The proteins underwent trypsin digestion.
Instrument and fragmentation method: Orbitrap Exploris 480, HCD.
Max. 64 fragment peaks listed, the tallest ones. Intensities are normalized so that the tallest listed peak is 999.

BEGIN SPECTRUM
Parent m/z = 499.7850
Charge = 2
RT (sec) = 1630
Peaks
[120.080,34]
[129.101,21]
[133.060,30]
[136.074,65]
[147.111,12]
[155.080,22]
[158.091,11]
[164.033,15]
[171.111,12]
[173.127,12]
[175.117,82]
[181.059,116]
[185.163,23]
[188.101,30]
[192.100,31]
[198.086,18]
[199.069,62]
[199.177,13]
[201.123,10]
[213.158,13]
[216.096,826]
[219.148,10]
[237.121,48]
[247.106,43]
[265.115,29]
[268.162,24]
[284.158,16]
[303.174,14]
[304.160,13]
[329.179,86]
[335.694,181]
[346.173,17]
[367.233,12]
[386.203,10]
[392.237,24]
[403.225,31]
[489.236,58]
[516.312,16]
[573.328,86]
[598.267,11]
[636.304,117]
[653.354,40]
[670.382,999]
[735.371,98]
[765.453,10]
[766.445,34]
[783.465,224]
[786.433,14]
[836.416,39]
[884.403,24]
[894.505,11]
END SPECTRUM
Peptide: SQLPGIVQ[Deamidated]R
Confidence in the match: secure
Molecular formula: C43H75N13O14 | Monoisotopic mass: 997.5556 Da | Mass error: -0.2 ppm | Matched intensity: 76% | Bond coverage: 7 of 8 | Neutral mass: 997.555 Da | Residues the ladder does not order: S1-Q2
Ions assigned: 175.12 is y(1), 304.16 is y(2), 403.23 is y(3), 516.31 is y(4), 573.33 is y(5), 670.38 is y(6), 335.69 is y(6)++, 783.47 is y(7), 392.24 is y(7)++, 216.10 is b(2), 329.18 is b(3), 158.09 is y(1)-NH3, 386.20 is y(3)-NH3, 653.35 is y(6)-NH3, 766.45 is y(7)-NH3, 198.09 is b(2)-H2O, 199.07 is b(2)-NH3, 188.10 is a(2), 155.08 is PG internal, 171.11 is GI internal, 185.16 is IV-CO internal, 213.16 is IV internal, 268.16 is LPG internal, 367.23 is PGIV internal